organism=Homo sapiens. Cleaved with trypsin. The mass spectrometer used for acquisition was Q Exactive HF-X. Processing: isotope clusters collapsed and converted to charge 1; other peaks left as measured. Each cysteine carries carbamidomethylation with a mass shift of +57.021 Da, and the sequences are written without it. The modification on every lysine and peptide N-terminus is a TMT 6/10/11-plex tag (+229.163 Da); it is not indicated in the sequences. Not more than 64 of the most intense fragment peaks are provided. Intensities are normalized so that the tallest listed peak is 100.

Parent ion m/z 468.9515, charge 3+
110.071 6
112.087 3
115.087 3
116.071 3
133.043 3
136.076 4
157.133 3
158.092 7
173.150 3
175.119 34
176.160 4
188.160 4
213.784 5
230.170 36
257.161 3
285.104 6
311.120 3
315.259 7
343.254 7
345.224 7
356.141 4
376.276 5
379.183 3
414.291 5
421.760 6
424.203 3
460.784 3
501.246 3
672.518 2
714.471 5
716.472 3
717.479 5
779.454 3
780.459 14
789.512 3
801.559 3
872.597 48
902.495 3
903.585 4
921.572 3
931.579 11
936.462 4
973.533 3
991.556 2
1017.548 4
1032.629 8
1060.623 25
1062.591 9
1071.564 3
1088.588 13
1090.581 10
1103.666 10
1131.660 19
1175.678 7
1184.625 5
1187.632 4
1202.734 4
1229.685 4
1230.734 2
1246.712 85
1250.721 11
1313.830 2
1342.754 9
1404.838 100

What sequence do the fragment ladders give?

With a charge of 3+, the precursor at m/z 468.9515 amounts to 1403.833 Da as a neutral molecule.

The y-ion series, read from the C-terminus, with a start of 19.018 (water plus a proton):
y1 175.119: +156.101 = R
y3 345.224: +170.105 = a gap, perhaps A + V, or G + L/I
y(n) 991.556: +646.332 = a gap, not read here
y(n) 1062.591: +71.035 = A
Remainder from the last y ion to MH+: 342.25 = L/I with the terminal +229.16

b ladder as read from the N-terminus, with a proton (1.007) as the base:
b1 343.254: +342.247 = L/I with the terminal +229.16
b2 414.291: +71.037 = A
b4 931.579: +517.288 = a gap, perhaps C(+57.02) + K(+229.16)
b5 1060.623: +129.044 = E
b6 1131.660: +71.037 = A
b7 1230.734: +99.074 = V
From the last b ion to the whole peptide (MH+, less water): 156.10 = R

That gives LA[517.288 Da]EAVR; these steps do not settle the rest. L = Leu or Ile.

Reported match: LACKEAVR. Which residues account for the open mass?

517.288 = C(+57.02)K(+229.16) (calculated 517.289)
Peptide mass: 1403.832 Da (calculated).

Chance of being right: 99%
Identified fragments:
imm. R-17	112.087
imm. C(cam)	133.043
y1-17	158.092
y1	175.119
tag ion	230.170
y2-17	257.161
a1	315.259
b1	343.254
y3	345.224
b2	414.291
a4	903.585
b4	931.579
y6	991.556
a5	1032.629
b5	1060.623
y7	1062.591
a6	1103.666
b6	1131.660
a7	1202.734
b7	1230.734
prec	1404.838